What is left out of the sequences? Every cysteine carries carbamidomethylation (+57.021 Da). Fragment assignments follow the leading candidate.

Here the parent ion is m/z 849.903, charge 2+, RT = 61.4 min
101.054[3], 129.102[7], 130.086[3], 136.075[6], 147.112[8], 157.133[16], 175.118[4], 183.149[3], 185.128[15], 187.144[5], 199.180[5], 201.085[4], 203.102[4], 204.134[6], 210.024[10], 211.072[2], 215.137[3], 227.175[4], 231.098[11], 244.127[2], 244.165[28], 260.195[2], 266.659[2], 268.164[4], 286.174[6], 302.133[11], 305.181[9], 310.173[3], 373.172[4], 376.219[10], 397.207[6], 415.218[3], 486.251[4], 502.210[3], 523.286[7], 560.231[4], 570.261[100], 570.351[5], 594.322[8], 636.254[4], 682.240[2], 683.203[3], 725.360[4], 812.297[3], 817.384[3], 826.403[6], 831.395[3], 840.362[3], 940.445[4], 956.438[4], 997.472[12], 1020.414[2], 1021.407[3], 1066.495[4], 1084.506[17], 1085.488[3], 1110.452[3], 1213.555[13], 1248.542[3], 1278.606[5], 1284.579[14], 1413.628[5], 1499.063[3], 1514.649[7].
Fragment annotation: {"y_1 +K": 147.112, "y_2 +G": 204.134, "y_3 +T": 305.181, "y_4 +A": 376.219, "y_5 +F": 523.286, "y_6 +A": 594.322, "y_7 +M": 725.360, "y_8 +T": 826.403, "y_9 +N": 940.445, "y_10 +G": 997.472, "y_11 +S": 1084.506, "y_12 +E": 1213.555, "y_13 +A": 1284.579, "y_14 +E": 1413.628, "y_15 +T": 1514.649, "b_2 +AI": 185.128, "b_3 +T": 286.174, "b_4 +E": 415.218, "b_5 +A": 486.251, "y_1-H2O": 129.102, "y_1-NH3": 130.086, "y_11-H2O": 1066.495, "b_3-H2O": 268.164, "b_4-H2O": 397.207, "b_10-H2O": 956.438, "a_2": 157.133, "int(IT-CO)": 187.144, "int(EA)": 201.085, "int(TE-CO)": 203.102, "int(IT)": 215.137, "int(TE)": 231.098, "int(TEA)": 302.133}
Candidates, best first: {"AITEAESGNTMAFATGK": "confident"}
Explained intensity: 50%; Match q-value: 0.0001

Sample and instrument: The sample under study is from Marchantia polymorpha. The sample: run type: fraction series; material: thallus with rhizoids; pooled conditions: Tak-1, Tak-2, Mpfer-1, Mpmri-1; extract: strong cation exchange fractionation; fraction: SCX fraction 5. Proteins were digested with trypsin. Peptides were fragmented with HCD and the spectra were recorded on Q Exactive Plus.